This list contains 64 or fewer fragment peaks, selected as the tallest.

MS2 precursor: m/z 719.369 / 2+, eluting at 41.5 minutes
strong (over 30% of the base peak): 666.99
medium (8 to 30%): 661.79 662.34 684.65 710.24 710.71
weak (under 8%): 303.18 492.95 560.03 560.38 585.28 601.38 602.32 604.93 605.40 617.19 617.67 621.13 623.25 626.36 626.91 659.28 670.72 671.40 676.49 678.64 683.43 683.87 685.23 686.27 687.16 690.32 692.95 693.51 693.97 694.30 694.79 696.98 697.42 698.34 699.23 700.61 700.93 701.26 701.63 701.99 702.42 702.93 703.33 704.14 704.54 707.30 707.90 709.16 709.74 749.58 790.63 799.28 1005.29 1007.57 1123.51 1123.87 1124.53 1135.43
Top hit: DAKGNDVDLSIYK
Probability correct: 98%
Modifications: none
Monoisotopic mass: 1436.7147 Da
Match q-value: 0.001
Residues the ladder does not order: A2-K3, G4-D6, V7-D8, L9-K13
Labelled peaks: y5+ at 623.25; y10+ at 1123.51; y12++ at 661.79; b6+ at 601.38; b7-NH3+ at 683.43; precursor-H2O++ at 710.71

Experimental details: Organism of origin: Arabidopsis thaliana. Sample details: strain: Col-0; material: seedlings; time: 12 days growth; extract: Strep-Tactin affinity purification of TST-AGO1 complexes. Digestion was done with trypsin. Instrument: Orbitrap Fusion; fragmentation: CID. Expect fragment mass errors of up to 0.5 m/z.